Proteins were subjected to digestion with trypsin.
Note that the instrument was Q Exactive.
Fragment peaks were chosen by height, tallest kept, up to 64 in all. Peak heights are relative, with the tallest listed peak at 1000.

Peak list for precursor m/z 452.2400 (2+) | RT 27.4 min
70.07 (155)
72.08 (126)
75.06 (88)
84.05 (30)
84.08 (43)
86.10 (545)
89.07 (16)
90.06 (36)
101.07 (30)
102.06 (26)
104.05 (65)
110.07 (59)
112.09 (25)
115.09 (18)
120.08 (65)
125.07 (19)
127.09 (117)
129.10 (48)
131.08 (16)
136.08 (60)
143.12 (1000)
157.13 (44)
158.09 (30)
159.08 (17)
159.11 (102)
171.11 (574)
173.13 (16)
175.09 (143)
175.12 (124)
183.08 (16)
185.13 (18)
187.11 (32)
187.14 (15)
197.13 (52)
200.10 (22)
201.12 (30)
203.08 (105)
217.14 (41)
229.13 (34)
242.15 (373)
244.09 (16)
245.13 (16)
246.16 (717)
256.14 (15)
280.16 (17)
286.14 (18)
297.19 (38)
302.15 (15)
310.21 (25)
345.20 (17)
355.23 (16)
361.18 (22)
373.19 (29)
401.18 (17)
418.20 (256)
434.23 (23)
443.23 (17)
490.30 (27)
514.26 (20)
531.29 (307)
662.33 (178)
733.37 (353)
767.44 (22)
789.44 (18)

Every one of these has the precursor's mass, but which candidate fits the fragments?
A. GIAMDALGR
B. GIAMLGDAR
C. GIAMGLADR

B
How many b and y ions match? 7 for A, 10 for B and 8 for C.

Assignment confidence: 0.99
Fragment matches: 175.12 is y1; 246.16 is y2; 361.18 is y3; 418.20 is y4; 531.29 is y5; 662.33 is y6; 733.37 is y7; 171.11 is b2; 242.15 is b3; 373.19 is b4; 158.09 is y1-NH3; 229.13 is y2-NH3; 401.18 is y4-NH3; 514.26 is y5-NH3; 143.12 is a2; 345.20 is a4; 443.23 is precursor-H2O(2+); 157.13 is internal IA-CO; 175.09 is internal AM-CO; 185.13 is internal IA; 203.08 is internal AM; 217.14 is internal ML-CO; 244.09 is internal GDA; 245.13 is internal ML; 286.14 is internal LGD; 302.15 is internal MLG; 86.10 is Imm-L/I; 104.05 is Imm-M; 112.09 is Imm-R-NH3